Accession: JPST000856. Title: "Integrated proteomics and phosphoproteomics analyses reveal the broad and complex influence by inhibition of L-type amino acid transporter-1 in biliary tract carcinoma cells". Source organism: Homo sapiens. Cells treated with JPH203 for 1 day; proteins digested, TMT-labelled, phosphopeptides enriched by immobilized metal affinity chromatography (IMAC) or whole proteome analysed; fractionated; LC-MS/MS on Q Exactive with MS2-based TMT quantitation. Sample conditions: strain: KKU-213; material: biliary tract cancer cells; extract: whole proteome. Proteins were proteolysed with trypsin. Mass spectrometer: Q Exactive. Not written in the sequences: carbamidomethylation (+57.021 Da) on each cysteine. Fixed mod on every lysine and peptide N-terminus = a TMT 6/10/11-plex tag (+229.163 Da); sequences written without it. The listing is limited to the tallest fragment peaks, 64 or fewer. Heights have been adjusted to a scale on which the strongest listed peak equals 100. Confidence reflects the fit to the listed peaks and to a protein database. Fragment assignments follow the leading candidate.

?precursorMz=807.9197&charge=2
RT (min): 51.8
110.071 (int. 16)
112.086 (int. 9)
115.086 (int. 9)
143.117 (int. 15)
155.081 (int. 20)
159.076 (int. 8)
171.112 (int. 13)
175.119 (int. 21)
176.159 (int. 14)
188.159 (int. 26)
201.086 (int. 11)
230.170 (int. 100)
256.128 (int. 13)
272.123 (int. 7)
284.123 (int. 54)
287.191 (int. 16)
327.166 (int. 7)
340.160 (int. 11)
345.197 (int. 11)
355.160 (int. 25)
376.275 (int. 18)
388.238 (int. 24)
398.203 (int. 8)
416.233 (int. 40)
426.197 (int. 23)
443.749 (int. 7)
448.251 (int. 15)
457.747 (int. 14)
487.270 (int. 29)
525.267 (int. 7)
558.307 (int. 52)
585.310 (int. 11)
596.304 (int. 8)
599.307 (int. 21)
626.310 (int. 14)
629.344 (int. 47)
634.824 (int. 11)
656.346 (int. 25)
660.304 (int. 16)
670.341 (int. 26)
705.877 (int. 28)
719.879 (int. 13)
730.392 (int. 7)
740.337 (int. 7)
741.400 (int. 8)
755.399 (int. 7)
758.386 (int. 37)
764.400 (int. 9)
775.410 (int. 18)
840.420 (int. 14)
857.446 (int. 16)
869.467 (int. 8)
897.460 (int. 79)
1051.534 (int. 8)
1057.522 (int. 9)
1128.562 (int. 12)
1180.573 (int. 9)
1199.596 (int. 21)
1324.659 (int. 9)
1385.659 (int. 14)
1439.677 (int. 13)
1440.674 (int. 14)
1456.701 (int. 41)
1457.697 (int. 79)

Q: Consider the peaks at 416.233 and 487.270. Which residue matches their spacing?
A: gap=71.037; residue=alanine (A); residue mass=71.037

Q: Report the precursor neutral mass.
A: By the relation M = (m/z − 1.00728) × 2, M is 1613.825 Da.

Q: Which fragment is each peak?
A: {"cleaved tag": 230.170, "b7-NH3": 897.460, "internal PGE": 284.123, "b4": 558.307, "b5": 629.344, "b2": 416.233, "b6": 758.386, "b3": 487.270, "b12 2+": 670.341, "internal PGEA": 355.160, "a2": 388.238, "internal PGEAA": 426.197, "b10 2+": 599.307, "y13": 1199.596, "internal PG": 155.081, "y9": 857.446, "b1": 287.191, "internal AV-CO": 143.117, "b11-NH3 2+": 626.310, "b7 2+": 457.747, "y9-NH3": 840.420, "b13 2+": 719.879, "internal AV": 171.112, "y12": 1128.562, "internal EA": 201.086, "b11 2+": 634.824, "b10-NH3": 1180.573, "y11": 1057.522, "imm. R-NH3": 112.086, "y2-H2O": 159.076, "b9-NH3": 1051.534, "a6": 730.392, "internal EAA": 272.123, "b14 2+": 755.399, "internal PGEAAV": 525.267}

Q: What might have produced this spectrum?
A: GEAAAERPGEAAVAS [99%]

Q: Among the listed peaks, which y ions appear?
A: y9, y11, y12 and y13.

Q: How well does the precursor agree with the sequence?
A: The m/z calculates to 807.9179, so the error is +2.3 ppm.

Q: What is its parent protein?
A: Myristoylated alanine-rich C-kinase substrate (MARCKS, P29966), residues 12 to 26.

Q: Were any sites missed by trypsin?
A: It has none.